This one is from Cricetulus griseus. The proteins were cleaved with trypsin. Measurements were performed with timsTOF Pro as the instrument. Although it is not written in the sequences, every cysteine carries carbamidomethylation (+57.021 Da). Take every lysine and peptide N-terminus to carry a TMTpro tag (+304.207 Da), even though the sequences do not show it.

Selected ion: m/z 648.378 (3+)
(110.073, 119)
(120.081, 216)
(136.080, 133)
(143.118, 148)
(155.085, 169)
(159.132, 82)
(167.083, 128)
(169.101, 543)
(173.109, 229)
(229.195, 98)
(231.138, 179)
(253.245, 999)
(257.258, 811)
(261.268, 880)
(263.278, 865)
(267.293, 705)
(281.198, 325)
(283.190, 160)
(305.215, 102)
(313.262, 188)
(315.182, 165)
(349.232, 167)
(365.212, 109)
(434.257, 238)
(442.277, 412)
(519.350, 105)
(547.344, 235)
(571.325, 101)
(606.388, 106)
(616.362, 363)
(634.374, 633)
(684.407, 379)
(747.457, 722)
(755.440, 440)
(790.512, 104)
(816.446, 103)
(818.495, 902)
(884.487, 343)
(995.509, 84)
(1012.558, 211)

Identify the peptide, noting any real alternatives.
1. ELSLALQEALEPAVR (prob. 0.99)

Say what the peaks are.
305.215 tag ion, 434.257 b1, 442.277 y4, 519.350 a2, 547.344 b2, 571.325 y5, 606.388 a3, 616.362 b3-H2O, 634.374 b3, 684.407 y6, 747.457 b4, 755.440 y7, 818.495 b5, 884.487 y8, 995.509 y9-NH3, 1012.558 y9

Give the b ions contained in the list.
b1, b2, b3, b4 and b5.

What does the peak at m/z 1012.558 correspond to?
Peak at m/z 1012.558, assigned y9: the last 9 residues (QEALEPAVR), charge 1+.